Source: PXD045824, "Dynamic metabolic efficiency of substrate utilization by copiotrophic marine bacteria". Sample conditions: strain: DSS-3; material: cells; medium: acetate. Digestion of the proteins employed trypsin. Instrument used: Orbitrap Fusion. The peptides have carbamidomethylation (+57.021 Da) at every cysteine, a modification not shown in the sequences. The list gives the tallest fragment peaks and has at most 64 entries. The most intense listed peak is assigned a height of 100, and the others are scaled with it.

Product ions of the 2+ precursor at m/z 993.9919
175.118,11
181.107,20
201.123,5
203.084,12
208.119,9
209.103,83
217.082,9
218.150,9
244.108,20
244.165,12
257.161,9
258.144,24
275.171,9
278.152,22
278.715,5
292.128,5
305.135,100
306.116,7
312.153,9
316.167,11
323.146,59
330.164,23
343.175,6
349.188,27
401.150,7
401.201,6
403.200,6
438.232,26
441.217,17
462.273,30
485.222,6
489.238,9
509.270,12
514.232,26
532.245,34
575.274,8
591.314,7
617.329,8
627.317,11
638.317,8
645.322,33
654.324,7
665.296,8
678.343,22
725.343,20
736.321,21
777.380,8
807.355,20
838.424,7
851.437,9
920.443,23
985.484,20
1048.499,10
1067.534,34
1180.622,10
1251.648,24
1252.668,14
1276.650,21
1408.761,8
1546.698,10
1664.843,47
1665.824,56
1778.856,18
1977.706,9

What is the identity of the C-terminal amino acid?
Lysine (K).

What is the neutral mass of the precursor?
That works out to 1985.969 Da: (m/z − 1.00728) × 2.

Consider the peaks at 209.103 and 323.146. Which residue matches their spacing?
The match is asparagine (N): gap 114.043, residue mass 114.043.

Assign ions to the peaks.
275.171: y2
438.232: y3
509.270: y4
638.317: y5
725.343: y6
838.424: y7
1067.534: y10
1180.622: y11
1251.648: y12
1664.843: y16
1778.856: y17
209.103: b2
323.146: b3
736.321: b7
807.355: b8
920.443: b9
489.238: b10^2
1048.499: b11
575.274: b12^2
257.161: y2-18
258.144: y2-17
617.329: y12-18^2
305.135: b3-18
306.116: b3-17
181.107: a2
985.484: precursor-17^2
201.123: internal-LS
217.082: internal-SE
292.128: internal-YQ
312.153: internal-LSE-18
330.164: internal-LSE
401.201: internal-LSEA

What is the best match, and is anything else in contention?
HANPCGVALGATLSEAYQK
ID confidence: 99%
Lower-ranked matches: none